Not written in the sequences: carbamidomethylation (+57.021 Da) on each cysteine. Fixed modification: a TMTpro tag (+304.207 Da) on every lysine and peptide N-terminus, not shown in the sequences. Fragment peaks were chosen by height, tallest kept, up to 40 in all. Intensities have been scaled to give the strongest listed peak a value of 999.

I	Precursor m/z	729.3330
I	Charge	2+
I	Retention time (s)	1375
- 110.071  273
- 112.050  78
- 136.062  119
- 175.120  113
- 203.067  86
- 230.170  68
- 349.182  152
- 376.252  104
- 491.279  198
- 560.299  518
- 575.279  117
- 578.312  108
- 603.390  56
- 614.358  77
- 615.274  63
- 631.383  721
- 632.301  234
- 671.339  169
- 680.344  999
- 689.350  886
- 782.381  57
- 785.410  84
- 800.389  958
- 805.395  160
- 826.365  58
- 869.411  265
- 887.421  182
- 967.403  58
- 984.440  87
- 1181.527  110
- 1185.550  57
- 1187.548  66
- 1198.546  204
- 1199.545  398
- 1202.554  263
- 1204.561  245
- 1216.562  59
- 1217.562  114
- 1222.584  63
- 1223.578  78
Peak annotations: 175.120 -> y1; 349.182 -> y3; 575.279 -> y5; 632.301 -> y6; 800.389 -> y8; 376.252 -> b1; 491.279 -> b2; 826.365 -> b5; 615.274 -> y6-NH3; 782.381 -> y8-H2O; 869.411 -> y9-H3PO4; 984.440 -> y10-H3PO4; 560.299 -> b3-H3PO4; 785.410 -> b6-H3PO4; 680.344 -> prec-H3PO4^2
Top hit: ADS(ph)PAGPESSR (confidence 99%)
Modified residues: phosphorylation on S3
Chemical formula: C50[13C]7H94N15[15N]2O25P
Theoretical neutral mass: 1456.6520 Da
Intensity explained: 46%
Cleavages seen: 7 of 10
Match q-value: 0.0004
Protein: Centrosomal protein of 170 kDa protein B (CEP170B, Q9Y4F5)
Protein positions: 709-719
Taxon: Homo sapiens
Neutral mass: 1456.651 Da

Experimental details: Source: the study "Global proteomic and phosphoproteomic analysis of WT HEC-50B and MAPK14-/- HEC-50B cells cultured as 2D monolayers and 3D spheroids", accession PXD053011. Species of origin: Homo sapiens. The protein sample was treated with trypsin for digestion. Spectra were recorded on Orbitrap Exploris 480 using HCD fragmentation.